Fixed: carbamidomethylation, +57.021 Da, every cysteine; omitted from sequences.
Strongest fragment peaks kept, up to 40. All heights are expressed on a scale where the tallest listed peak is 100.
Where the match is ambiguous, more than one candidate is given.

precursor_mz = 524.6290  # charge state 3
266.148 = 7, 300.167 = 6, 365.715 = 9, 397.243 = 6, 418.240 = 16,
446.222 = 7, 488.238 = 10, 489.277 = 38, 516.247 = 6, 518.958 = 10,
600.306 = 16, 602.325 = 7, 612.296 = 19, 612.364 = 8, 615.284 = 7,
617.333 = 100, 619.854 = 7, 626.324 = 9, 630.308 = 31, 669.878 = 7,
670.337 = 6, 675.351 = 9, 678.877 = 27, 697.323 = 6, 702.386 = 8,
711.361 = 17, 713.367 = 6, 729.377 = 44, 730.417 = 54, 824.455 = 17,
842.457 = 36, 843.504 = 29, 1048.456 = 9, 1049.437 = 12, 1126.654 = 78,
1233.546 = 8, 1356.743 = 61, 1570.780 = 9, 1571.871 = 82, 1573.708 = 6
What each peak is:
300.167,y5-H2O^2
365.715,y6^2
397.243,internal-PSVI
418.240,y3
446.222,b4
489.277,y4
518.958,p-NH3^3
600.306,y5-NH3
612.296,b6-H2O
617.333,y5
630.308,b6
678.877,y12^2
711.361,b7-H2O
729.377,b7
730.417,y6
824.455,b8-H2O
842.457,b8
843.504,y7
1126.654,y10
1356.743,y12
1571.871,p
Peptide candidates:
- SKTEPSVIIQADRK: 0.99
Calculated mass: 1570.8679 Da
Explained intensity: 83%
Cleavages seen: 8 of 13
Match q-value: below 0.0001
Organism: Akkermansia muciniphila
Precursor neutral mass: 1570.865 Da

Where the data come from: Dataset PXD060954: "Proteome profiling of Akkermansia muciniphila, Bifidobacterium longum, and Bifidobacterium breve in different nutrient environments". Source species: Akkermansia muciniphila ATCC BAA-835. Sample conditions: strain: ATCC BAA-835; treatment: monoculture; medium: BHI base medium; material: cell pellet; time: 24 h. The proteins were cleaved with trypsin. Which instrument? timsTOF Pro.